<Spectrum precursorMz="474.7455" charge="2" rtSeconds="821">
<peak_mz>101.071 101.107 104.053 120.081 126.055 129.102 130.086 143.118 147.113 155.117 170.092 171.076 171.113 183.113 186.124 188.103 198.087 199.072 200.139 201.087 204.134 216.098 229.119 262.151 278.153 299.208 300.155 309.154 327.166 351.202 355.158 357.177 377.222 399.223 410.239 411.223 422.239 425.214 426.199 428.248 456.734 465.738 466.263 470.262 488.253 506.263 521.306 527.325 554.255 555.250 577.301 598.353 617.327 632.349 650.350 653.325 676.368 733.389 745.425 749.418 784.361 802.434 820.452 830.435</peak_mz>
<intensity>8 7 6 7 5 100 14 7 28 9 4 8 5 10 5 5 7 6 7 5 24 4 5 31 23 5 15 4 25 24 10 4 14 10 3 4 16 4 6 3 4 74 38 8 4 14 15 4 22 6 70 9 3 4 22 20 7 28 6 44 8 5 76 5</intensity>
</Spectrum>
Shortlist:
  QSGVAEVMK (99%)
Modifications: none
Matched intensity: 50%
Bonds covered: 7 of 8
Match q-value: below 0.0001
From protein: starch synthase (Amuc_1869, B2UN72)
Protein positions: 364-372
Species: Akkermansia muciniphila
Matched peaks:
| m/z | ion |
|---|---|
| 101.071 | a1+ |
| 101.107 | imm K |
| 104.053 | imm M |
| 129.102 | y1-H2O+ |
| 130.086 | y1-NH3+ |
| 147.113 | y1+ |
| 188.103 | a2+ |
| 198.087 | b2-H2O+ |
| 199.072 | b2-NH3+ |
| 216.098 | b2+ |
| 278.153 | y2+ |
| 355.158 | b4-NH3+ |
| 357.177 | GVAE internal |
| 377.222 | y3+ |
| 425.214 | b5-H2O+ |
| 426.199 | b5-NH3+ |
| 465.738 | precursor-H2O++ |
| 488.253 | y4-H2O+ |
| 506.263 | y4+ |
| 554.255 | b6-H2O+ |
| 577.301 | y5+ |
| 653.325 | b7-H2O+ |
| 676.368 | y6+ |
| 733.389 | y7+ |
| 784.361 | b8-H2O+ |
Likely co-fragmented peptide: AVEVAFGKK (2+, m/z 474.78): b2+ 171.113, b3+ 300.155, b4+ 399.223, b5+ 470.262, b6+ 617.327

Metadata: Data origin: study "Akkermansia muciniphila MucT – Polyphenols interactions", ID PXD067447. Sample from Akkermansia muciniphila ATCC BAA-835. Enzymatic digestion was performed using trypsin. The mass spectrometer used was Orbitrap Exploris 480, with HCD as the fragmentation method.